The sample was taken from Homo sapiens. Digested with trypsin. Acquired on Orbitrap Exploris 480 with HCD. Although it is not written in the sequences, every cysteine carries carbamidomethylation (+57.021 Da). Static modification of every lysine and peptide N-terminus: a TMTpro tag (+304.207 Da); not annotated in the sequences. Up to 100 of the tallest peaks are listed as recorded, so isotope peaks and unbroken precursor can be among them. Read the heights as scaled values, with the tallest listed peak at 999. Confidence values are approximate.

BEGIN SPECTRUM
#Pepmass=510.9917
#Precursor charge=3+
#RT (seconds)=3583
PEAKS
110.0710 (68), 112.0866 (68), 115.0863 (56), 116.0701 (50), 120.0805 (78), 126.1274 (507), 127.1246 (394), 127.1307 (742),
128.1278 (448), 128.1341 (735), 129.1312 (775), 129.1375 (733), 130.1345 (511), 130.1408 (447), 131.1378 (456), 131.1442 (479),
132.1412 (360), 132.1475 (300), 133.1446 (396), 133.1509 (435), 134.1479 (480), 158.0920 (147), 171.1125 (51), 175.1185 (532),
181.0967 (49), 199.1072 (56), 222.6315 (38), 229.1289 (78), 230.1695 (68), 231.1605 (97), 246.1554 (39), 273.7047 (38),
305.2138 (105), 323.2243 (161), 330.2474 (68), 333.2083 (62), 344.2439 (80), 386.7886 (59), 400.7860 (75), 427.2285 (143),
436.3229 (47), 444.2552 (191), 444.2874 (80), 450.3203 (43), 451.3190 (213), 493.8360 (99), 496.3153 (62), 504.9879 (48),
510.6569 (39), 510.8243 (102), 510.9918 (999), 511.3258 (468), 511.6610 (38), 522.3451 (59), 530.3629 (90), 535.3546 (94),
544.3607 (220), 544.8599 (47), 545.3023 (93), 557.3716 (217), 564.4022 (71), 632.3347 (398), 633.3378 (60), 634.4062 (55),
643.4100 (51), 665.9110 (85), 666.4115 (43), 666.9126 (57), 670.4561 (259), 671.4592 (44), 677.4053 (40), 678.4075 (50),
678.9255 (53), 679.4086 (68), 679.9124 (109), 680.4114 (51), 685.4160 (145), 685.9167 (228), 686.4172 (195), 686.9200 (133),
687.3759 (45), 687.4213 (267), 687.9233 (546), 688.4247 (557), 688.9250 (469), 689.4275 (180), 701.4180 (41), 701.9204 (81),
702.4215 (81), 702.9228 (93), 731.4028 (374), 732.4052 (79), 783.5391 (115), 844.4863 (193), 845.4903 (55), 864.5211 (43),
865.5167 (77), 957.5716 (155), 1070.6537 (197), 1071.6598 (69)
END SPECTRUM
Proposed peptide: RLLIVSTPTAR
Conf.: 0.99
Other possibilities: n/a
PTMs: only the fixed ones | Molecular formula: C62[13C]7H124N18[15N]2O18 | Theoretical neutral mass: 1529.9578 Da | Explained intensity: 74% | Cleavages seen: 9 of 10 | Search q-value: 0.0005 | Source protein: Sushi repeat-containing protein SRPX (SRPX, P78539) | Location: 341-351 | Neutral mass: 1529.953 Da | Residues the ladder does not order: P8-T9
Assignments: 112.09 (immonium R-NH3); 126.13 (reporter ion); 127.12 (reporter ion); 127.13 (reporter ion); 128.13 (reporter ion); 128.13 (reporter ion); 129.13 (reporter ion); 129.14 (reporter ion); 130.13 (reporter ion); 130.14 (reporter ion); 131.14 (reporter ion); 131.14 (reporter ion); 132.14 (reporter ion); 132.15 (reporter ion); 133.14 (reporter ion); 133.15 (reporter ion); 134.15 (reporter ion); 158.09 (y1-NH3); 171.11 (int(TP-CO)); 175.12 (y1); 181.10 (int(TP-H2O)); 199.11 (int(TP)); 222.63 (y4(2+)); 229.13 (y2-NH3); 231.16 (b1(2+)); 246.16 (y2); 305.21 (cleaved tag); 344.24 (b3(2+)); 400.79 (b4(2+)); 427.23 (y4-NH3); 444.26 (y4); 450.32 (b5(2+)); 493.84 (b6(2+)); 504.99 (precursor-H2O(3+)); 510.99 (precursor(3+)); 511.33 (precursor(3+) M+1); 511.66 (precursor(3+) M+2); 535.35 (b7-H2O(2+)); 544.36 (b7(2+)); 544.86 (b7(2+) M+1); 545.30 (y5); 557.37 (b2-NH3); 632.33 (y6); 633.34 (y6 M+1); 634.41 (b9-H2O(2+)); 643.41 (b9(2+)); 670.46 (b3-NH3); 671.46 (b3-NH3 M+1); 678.93 (b10(2+)); 731.40 (y7); 732.41 (y7 M+1); 783.54 (b4-NH3); 844.49 (y8); 845.49 (y8 M+1); 957.57 (y9); 1070.65 (y10); 1071.66 (y10 M+1)